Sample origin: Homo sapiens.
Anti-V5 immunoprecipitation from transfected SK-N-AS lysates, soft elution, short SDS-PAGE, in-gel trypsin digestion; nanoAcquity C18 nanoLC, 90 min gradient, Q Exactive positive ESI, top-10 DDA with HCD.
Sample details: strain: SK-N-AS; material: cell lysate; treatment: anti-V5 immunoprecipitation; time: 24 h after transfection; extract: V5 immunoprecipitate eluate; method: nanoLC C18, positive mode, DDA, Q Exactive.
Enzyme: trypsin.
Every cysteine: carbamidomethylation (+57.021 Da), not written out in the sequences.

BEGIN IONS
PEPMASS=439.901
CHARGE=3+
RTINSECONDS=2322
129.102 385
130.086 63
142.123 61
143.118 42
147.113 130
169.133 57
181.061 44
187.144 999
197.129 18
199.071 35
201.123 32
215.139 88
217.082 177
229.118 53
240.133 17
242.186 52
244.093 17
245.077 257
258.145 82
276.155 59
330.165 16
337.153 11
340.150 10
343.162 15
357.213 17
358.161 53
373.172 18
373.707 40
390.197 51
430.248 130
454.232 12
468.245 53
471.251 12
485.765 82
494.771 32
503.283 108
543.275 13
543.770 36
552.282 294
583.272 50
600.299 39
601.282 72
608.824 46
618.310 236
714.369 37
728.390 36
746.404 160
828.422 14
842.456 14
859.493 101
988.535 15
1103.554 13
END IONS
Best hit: TIDELKDLNQ(+0.98)K, 98%
Modifications: deamidation on Q10
Chemical formula: C56H96N14O22
Cleavages seen: 10 of 10
Precursor neutral mass: 1316.681 Da
Residues whose order the peaks leave open: none
Annotation:
y1-H2O	129.102
y1-NH3	130.086
y1	147.113
a2	187.144
b2-H2O	197.129
int ID-CO	201.123
b2	215.139
int DE-CO	217.082
int ID	229.118
int LK	242.186
int NQ(+0.98)	244.093
int DE	245.077
y2-H2O	258.145
y2	276.155
b3	330.165
int IDE-H2O	340.150
int DLN	343.162
int LKD	357.213
int IDE	358.161
y3-NH3	373.172
y6(2+)	373.707
y3	390.197
y7(2+)	430.248
y8-H2O(2+)	485.765
y8(2+)	494.771
y4	503.283
y9-H2O(2+)	543.275
y9-NH3(2+)	543.770
y9(2+)	552.282
y5-H2O	600.299
y5-NH3	601.282
y10(2+)	608.824
y5	618.310
y6-H2O	728.390
y6	746.404
y7-NH3	842.456
y7	859.493
y8	988.535
y9	1103.554